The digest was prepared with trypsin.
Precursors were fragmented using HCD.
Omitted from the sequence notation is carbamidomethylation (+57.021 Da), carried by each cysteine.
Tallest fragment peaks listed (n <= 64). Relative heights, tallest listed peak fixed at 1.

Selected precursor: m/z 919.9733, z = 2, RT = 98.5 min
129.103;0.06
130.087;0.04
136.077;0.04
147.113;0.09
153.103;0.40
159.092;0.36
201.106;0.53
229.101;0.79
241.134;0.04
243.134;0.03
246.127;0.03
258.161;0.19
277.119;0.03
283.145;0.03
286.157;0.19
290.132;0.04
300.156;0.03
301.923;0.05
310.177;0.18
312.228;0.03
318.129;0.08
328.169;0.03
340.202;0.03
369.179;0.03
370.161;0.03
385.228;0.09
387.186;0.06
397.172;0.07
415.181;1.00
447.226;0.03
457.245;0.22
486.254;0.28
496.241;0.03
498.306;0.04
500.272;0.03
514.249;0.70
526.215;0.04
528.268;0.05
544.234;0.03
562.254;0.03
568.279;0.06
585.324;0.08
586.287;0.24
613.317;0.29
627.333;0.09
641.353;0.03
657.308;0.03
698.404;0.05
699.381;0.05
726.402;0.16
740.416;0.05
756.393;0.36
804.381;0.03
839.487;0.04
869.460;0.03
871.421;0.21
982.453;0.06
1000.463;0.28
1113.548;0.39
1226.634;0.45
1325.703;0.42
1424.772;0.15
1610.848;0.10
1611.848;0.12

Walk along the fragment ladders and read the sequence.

Given a precursor m/z of 919.9733 and a charge of 2+, the neutral mass equals 1837.932 Da.

y fragments, read from the C-terminus, starting with one water and one proton (19.018):
y1 147.113: +128.095 = K
y2 310.177: +163.064 = Y
y3 457.245: +147.068 = F
y4 586.287: +129.042 = E
y6 756.393: +170.106 = a mass that would fit A + V, or G + L/I
y7 871.421: +115.028 = D
y8 1000.463: +129.042 = E
y9 1113.548: +113.085 = L/I
y10 1226.634: +113.086 = L/I
y11 1325.703: +99.069 = V
y12 1424.772: +99.069 = V
y13 1610.848: +186.076 = W
Delta (MH+ - last y): 228.09 = a mass that would fit D + L/I, or E + V, or M + P, or N + N

We read the b series from the N-terminus, starting from a proton (1.007):
b2 229.101: +228.094 = a mass that would fit D + L/I, or E + V, or M + P, or N + N
b3 415.181: +186.080 = W
b4 514.249: +99.068 = V
b5 613.317: +99.068 = V
b6 726.402: +113.085 = L/I
b7 839.487: +113.085 = L/I

From these steps alone: (228.094 Da)WVVLLED(170.106 Da)EFYK. L = Leu or Ile.

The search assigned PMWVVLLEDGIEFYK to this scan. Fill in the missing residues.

Gap 228.094 -> PM (228.093)
Gap 170.106 -> GI (170.106)
Whole peptide: calculated 1837.932 Da, measured 1837.932.

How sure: 99%
Fragment annotation: 415.181: b3 | 229.101: b2 | 514.249: b4 | 201.106: a2 | 1226.634: y10 | 1325.703: y11 | 1113.548: y9 | 756.393: y6 | 159.092: W immonium | 613.317: b5 | 1000.463: y8 | 486.254: a4 | 586.287: y4 | 457.245: y3 | 871.421: y7 | 258.161: int(WV-CO) | 286.157: int(WV) | 310.177: y2 | 726.402: b6 | 1424.772: y12 | 1611.848: y13 M+1 | 1610.848: y13 | 147.113: y1 | 318.129: int(MW) | 585.324: a5 | 397.172: b3-H2O | 387.186: a3 | 129.103: y1-H2O | 568.279: y4-H2O | 982.453: y8-H2O | 698.404: a6 | 839.487: b7 | 136.077: Y immonium | 290.132: int(MW-CO) | 130.087: y1-NH3 | 498.306: int(WVVL) | 300.156: int(GIE) | 277.119: int(EF) | 496.241: b4-H2O | 447.226: int(GIEF) | 312.228: int(VVL) | 243.134: int(LE)